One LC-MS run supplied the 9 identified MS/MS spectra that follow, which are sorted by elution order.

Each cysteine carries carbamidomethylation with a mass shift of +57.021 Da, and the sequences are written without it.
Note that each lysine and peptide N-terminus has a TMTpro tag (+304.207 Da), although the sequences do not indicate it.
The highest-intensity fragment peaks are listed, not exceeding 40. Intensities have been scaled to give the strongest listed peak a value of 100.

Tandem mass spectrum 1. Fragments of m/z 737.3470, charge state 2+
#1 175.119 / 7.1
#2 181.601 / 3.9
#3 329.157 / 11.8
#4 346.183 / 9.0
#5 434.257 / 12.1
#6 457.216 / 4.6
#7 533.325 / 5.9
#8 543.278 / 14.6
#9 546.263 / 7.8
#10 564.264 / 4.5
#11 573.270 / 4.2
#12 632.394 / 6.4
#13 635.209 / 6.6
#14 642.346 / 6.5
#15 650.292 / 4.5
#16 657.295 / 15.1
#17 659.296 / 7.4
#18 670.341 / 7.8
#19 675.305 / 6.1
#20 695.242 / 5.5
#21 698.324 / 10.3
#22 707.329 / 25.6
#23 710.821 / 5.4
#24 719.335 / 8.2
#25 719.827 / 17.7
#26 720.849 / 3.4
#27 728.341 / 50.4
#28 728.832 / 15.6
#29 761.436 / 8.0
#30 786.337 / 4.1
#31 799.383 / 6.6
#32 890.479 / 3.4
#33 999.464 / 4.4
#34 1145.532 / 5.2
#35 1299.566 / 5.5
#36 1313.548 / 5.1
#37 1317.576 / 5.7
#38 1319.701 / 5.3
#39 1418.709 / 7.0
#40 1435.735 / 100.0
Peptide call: EVVEEAENGR, carrying a calcium ion in place of two protons (+37.947 Da) at an undetermined site
Certainty: fairly confident, 90%
Fragment matches: {"175.119": "y1", "329.157": "y3-NH3", "346.183": "y3", "434.257": "b1", "457.216": "y4-H2O", "533.325": "b2", "546.263": "y5", "632.394": "b3", "657.295": "y6-H2O", "675.305": "y6", "728.341": "prec-H2O++", "728.832": "prec-NH3++", "799.383": "b4", "999.464": "b6", "1299.566": "b9"}

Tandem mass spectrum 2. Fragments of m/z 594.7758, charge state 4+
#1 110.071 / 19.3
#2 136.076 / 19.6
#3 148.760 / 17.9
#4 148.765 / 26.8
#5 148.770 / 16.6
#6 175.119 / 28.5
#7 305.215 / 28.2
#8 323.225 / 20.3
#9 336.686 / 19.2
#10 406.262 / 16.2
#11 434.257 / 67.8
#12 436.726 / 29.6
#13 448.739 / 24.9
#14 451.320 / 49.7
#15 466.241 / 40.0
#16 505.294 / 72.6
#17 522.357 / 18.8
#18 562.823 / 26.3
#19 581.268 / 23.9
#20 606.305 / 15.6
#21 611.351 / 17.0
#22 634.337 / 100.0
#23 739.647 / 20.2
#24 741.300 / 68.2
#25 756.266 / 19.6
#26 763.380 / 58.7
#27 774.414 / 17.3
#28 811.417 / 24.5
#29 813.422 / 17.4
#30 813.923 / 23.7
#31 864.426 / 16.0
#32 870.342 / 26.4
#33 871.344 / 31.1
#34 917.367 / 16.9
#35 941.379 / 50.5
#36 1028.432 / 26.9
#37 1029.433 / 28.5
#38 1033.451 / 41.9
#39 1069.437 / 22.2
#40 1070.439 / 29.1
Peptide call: EAEETQNSLQAECDQYR picked at isotope +1
Certainty: confident, 99%
Fragment matches: {"136.076": "imm. Y", "175.119": "y1", "305.215": "whole tag", "406.262": "a1", "434.257": "b1", "466.241": "y3", "505.294": "b2", "581.268": "y4", "634.337": "b3", "741.300": "y5", "763.380": "b4", "864.426": "b5", "870.342": "y6", "871.344": "y6 M+1", "941.379": "y7", "1069.437": "y8", "1070.439": "y8 M+1"}

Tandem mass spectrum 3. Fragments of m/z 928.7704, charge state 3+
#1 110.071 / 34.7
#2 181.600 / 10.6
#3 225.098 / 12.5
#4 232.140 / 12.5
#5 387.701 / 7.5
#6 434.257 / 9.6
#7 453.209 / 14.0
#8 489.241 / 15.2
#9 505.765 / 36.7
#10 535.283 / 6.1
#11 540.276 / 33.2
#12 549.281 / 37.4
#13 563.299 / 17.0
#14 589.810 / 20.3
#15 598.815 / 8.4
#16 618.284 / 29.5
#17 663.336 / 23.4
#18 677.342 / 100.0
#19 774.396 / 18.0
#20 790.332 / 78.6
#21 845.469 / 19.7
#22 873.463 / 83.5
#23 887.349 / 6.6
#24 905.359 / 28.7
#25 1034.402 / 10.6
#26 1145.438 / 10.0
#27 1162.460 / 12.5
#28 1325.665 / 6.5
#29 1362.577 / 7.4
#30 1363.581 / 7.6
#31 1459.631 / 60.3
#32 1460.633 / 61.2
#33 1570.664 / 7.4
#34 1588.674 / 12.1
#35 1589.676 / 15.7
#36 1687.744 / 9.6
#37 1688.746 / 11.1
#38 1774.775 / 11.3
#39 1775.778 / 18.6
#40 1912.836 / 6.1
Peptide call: EENPVHSVEPSIQEN(+0.98)GDEAGEGR
Certainty: confident, 99%
Fragment matches: {"110.071": "imm. H", "225.098": "internal HS", "232.140": "y2", "434.257": "b1", "453.209": "internal HSVE", "489.241": "y5", "505.765": "b6++", "540.276": "b7-H2O++", "549.281": "b7++", "563.299": "b2", "589.810": "b8-H2O++", "598.815": "b8++", "618.284": "y6", "663.336": "b9++", "677.342": "b3", "774.396": "b4", "790.332": "y8", "845.469": "a5", "873.463": "b5", "887.349": "y9-H2O", "905.359": "y9", "1034.402": "y10", "1145.438": "y11-NH3", "1162.460": "y11", "1325.665": "b9", "1362.577": "y13", "1363.581": "y13 M+1", "1459.631": "y14", "1460.633": "y14 M+1", "1570.664": "y15-H2O", "1588.674": "y15", "1589.676": "y15 M+1", "1687.744": "y16", "1688.746": "y16 M+1", "1774.775": "y17", "1775.778": "y17 M+1"}

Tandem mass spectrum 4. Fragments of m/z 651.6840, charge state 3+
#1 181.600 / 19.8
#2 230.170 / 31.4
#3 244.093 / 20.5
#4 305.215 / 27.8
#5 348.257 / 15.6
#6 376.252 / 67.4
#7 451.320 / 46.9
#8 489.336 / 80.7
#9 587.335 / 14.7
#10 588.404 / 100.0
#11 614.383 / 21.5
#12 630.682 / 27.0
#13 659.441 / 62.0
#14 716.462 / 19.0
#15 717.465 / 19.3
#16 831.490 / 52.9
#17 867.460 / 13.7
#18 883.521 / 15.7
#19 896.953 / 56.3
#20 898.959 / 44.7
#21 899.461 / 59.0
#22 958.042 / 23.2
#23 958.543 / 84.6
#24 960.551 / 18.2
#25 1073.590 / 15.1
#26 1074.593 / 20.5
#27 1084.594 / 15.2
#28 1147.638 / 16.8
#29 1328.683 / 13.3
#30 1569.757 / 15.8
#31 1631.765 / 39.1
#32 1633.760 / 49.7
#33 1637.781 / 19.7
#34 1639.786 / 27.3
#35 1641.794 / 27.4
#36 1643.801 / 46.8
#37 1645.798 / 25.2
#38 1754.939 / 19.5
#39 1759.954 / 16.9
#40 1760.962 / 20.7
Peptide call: AIVAGDQNVEYK plus a potassium ion in place of a proton (+37.956 Da), site not determined
Certainty: fairly confident, 90%
Fragment matches: {"244.093": "internal AGD", "305.215": "whole tag", "348.257": "a1", "376.252": "b1", "451.320": "y1", "489.336": "b2", "588.404": "b3", "614.383": "y2", "659.441": "b4", "716.462": "b5", "831.490": "b6", "1073.590": "b8"}

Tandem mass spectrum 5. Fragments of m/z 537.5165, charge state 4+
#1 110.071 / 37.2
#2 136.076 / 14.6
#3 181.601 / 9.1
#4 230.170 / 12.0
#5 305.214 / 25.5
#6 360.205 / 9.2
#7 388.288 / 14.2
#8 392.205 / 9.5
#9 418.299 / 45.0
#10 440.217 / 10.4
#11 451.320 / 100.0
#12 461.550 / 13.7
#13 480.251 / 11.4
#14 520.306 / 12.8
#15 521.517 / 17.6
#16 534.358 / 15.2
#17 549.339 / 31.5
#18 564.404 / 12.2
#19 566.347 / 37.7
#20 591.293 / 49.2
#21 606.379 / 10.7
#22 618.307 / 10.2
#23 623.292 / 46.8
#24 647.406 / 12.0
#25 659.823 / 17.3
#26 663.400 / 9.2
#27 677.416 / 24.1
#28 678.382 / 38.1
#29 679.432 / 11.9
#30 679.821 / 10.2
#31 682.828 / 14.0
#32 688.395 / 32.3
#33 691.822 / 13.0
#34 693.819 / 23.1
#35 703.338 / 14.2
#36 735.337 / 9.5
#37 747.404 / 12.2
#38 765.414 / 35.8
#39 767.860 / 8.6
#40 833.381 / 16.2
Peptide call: LMESHGFEEYM(+15.99)K, carrying a sodium ion in place of a proton (+21.982 Da) at an undetermined site
Certainty: fairly confident, 90%
Fragment matches: {"110.071": "imm. H", "136.076": "imm. Y", "305.214": "whole tag", "418.299": "b1", "451.320": "y1", "461.550": "y8+++", "480.251": "b6++", "521.517": "prec-CH4SO++++", "534.358": "y2-CH4SO", "549.339": "b2", "591.293": "y7-CH4SO++", "618.307": "b8++", "623.292": "y7++", "659.823": "y8-CH4SO++", "678.382": "b3", "691.822": "y8++", "693.819": "b9++", "703.338": "y9-CH4SO++", "735.337": "y9++", "747.404": "b4-H2O", "765.414": "b4"}

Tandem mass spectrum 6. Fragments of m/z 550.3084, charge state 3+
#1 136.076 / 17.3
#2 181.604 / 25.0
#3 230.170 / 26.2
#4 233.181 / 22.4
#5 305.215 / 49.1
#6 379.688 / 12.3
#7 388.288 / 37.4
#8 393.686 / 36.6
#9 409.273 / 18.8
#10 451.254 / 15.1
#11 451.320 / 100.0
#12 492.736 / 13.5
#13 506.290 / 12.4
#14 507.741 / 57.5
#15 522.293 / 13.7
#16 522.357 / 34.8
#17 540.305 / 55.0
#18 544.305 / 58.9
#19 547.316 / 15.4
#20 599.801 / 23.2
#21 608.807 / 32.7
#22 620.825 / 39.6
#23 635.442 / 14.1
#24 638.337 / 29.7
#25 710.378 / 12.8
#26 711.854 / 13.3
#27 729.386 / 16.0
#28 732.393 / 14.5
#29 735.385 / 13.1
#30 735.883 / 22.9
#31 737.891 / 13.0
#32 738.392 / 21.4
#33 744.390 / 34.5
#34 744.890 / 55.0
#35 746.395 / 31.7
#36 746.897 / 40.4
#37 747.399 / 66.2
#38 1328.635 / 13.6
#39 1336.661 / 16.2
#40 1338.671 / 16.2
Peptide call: SNLEVEIAK, carrying a calcium ion in place of two protons (+37.947 Da) at an undetermined site
Certainty: fairly confident, 90%
Fragment matches: {"305.215": "whole tag", "451.320": "y1", "506.290": "b2", "522.357": "y2", "544.305": "prec-H2O+++", "620.825": "y8-NH3++", "635.442": "y3"}

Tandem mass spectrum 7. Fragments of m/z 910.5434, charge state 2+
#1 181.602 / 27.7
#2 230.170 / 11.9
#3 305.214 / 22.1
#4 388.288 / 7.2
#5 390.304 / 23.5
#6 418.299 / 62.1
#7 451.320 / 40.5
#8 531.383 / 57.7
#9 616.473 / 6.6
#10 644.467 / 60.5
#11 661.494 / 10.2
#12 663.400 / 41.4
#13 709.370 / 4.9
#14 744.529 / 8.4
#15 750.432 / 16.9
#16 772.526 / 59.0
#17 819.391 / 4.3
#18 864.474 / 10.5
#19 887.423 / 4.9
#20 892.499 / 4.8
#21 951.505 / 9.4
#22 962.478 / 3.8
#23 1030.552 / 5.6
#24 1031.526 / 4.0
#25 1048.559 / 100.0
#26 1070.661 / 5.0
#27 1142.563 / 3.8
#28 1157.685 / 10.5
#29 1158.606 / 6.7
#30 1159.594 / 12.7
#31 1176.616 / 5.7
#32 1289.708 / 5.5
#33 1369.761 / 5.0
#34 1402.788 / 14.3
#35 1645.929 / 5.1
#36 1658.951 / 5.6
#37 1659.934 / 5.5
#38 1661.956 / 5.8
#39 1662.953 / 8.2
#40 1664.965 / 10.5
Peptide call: ILLQPSNSPDK
Certainty: confident, 99%
Fragment matches: {"305.214": "whole tag", "390.304": "a1", "418.299": "b1", "451.320": "y1", "531.383": "b2", "616.473": "a3", "644.467": "b3", "663.400": "y3", "744.529": "a4", "750.432": "y4", "772.526": "b4", "864.474": "y5", "951.505": "y6", "1030.552": "y7-H2O", "1031.526": "y7-NH3", "1048.559": "y7", "1070.661": "b7", "1157.685": "b8", "1158.606": "y8-H2O", "1159.594": "y8-NH3", "1176.616": "y8", "1289.708": "y9", "1369.761": "b10", "1402.788": "y10"}

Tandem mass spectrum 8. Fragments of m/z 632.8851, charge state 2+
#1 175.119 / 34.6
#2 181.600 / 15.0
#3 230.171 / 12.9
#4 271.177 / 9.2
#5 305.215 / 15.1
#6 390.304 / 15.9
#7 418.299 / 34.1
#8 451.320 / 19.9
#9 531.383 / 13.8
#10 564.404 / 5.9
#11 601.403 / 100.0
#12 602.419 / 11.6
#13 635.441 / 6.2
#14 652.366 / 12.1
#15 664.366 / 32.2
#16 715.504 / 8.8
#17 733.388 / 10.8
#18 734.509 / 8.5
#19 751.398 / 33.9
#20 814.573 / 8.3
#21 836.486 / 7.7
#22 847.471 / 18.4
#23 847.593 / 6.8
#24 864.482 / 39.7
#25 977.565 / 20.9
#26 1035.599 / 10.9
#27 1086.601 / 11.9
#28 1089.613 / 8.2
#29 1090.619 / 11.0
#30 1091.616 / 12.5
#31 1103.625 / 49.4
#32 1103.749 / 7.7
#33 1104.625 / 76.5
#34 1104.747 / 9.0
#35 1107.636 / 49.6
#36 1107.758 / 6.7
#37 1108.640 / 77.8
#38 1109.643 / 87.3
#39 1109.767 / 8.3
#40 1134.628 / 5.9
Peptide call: IMDSLILR
Certainty: confident, 99%
Fragment matches: {"175.119": "y1", "271.177": "y2-NH3", "305.215": "whole tag", "390.304": "a1", "418.299": "b1", "601.403": "y5", "664.366": "b3", "733.388": "b4-H2O", "751.398": "b4", "836.486": "a5", "847.471": "y7", "864.482": "b5", "977.565": "b6"}

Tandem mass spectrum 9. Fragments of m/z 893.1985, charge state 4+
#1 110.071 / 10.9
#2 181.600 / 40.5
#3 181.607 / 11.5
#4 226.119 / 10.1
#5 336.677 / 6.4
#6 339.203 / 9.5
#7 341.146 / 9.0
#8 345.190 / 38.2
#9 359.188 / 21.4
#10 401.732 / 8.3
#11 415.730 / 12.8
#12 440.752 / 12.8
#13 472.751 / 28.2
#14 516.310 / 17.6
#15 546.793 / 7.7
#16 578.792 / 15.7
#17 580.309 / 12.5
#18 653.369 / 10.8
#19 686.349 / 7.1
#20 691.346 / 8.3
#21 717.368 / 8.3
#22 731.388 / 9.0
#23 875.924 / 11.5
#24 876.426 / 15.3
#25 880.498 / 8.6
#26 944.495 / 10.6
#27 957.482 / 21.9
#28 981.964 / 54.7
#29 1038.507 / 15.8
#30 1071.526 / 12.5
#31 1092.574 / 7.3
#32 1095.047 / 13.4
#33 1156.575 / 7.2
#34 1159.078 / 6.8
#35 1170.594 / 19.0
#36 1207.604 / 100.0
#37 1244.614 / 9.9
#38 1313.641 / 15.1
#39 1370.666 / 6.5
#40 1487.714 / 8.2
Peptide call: M(+15.99)QHLNPDPQLIPDQITTDVNPECLVSPR with a sodium ion in place of a proton (+21.982 Da) (unlocalised)
Certainty: fairly confident, 90%
Fragment matches: {"110.071": "imm. H", "226.119": "internal PQ", "339.203": "internal PQL", "341.146": "internal DPQ", "359.188": "b3++", "415.730": "b4++", "472.751": "b5++", "516.310": "b2-CH4SO", "578.792": "b7++", "580.309": "b2", "653.369": "b3-CH4SO", "686.349": "internal PQLIPD(+21.98)", "691.346": "b9++", "717.368": "b3", "731.388": "y6", "880.498": "b5-CH4SO", "944.495": "b5", "957.482": "y8", "981.964": "y17++", "1038.507": "y18++", "1071.526": "y9", "1092.574": "b7-CH4SO", "1095.047": "y19++", "1156.575": "b7", "1159.078": "y20++", "1170.594": "y10", "1207.604": "y21++", "1313.641": "y23++", "1370.666": "y24++", "1487.714": "y13"}

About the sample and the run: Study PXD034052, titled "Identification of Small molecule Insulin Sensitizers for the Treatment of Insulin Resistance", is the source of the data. The sample comes from Mus musculus. Recorded for this sample: multiplex: pooled TMTpro-16plex channels of mixed experimental conditions. The proteins were cleaved with trypsin. Instrument: Orbitrap Eclipse; fragmentation: HCD.